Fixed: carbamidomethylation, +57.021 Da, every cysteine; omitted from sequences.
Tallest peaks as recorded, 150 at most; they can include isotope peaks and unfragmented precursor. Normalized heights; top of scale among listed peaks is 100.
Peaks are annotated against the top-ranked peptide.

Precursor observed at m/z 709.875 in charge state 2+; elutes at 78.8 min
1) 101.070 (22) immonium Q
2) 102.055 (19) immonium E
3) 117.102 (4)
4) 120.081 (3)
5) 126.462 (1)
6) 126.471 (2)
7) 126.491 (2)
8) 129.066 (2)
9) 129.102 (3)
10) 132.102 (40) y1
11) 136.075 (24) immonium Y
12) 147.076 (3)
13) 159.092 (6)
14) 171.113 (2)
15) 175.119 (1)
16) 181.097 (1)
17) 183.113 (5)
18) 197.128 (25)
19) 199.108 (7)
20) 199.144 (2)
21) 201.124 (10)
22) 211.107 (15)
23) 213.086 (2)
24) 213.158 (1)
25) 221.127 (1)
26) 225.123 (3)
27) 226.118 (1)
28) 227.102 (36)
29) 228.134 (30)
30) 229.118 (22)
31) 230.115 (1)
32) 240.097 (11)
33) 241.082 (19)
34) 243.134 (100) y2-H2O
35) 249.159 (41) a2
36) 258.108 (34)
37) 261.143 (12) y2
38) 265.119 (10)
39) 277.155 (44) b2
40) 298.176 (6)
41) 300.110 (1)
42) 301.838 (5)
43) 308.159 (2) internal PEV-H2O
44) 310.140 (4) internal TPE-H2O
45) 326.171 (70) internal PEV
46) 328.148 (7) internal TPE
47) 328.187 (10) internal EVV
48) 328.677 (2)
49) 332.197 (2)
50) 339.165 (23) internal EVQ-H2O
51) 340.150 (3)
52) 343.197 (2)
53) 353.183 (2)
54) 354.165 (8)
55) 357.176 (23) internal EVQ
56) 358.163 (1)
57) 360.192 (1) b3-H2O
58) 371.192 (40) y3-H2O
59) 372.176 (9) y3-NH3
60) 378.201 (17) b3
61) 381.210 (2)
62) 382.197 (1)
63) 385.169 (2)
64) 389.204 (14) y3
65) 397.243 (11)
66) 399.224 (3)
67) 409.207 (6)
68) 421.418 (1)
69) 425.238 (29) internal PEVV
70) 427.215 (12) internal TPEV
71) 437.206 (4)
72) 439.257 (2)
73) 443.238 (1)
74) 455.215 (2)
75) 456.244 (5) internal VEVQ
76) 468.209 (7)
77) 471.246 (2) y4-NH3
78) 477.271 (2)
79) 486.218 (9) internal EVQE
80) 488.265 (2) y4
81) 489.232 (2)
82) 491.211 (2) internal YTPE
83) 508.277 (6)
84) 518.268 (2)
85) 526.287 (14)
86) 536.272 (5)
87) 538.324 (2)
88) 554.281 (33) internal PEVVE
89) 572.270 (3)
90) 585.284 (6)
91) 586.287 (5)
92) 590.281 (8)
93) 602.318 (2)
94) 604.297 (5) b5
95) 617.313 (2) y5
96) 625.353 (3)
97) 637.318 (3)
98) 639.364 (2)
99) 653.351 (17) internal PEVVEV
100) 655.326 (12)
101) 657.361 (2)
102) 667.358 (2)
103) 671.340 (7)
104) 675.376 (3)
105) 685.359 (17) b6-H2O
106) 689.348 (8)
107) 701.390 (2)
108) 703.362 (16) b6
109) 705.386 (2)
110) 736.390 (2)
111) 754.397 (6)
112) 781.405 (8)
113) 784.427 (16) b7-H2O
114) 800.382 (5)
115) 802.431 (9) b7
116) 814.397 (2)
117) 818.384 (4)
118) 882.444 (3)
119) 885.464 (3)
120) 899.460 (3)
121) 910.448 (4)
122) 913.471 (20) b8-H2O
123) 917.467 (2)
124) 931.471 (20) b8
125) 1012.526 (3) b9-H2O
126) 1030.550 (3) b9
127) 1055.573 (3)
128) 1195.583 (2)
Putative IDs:
#1 IYTPEVVEVQEL - secure, 99%
Elemental formula: C65H103N13O22 | Calculated monoisotopic mass: 1417.7341 Da | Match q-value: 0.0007 | Protein: Deoxyuridine 5'-triphosphate nucleotidohydrolase (SMACR_04883, A0A8S8ZXY1) | Species: Sordaria macrospora | Observed mass: 1417.735 Da | Termini: one end was not made by the enzyme

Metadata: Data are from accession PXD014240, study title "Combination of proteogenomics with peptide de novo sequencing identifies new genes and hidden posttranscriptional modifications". Derived from Sordaria macrospora. Conditions of this sample: strain: R19027 (wild type); genotype: wild type; genome: PRJNA391581; material: mycelium; time: 7 days; medium: BMM liquid medium; method: trypsin digestion, pH 8. Digestion was done with trypsin.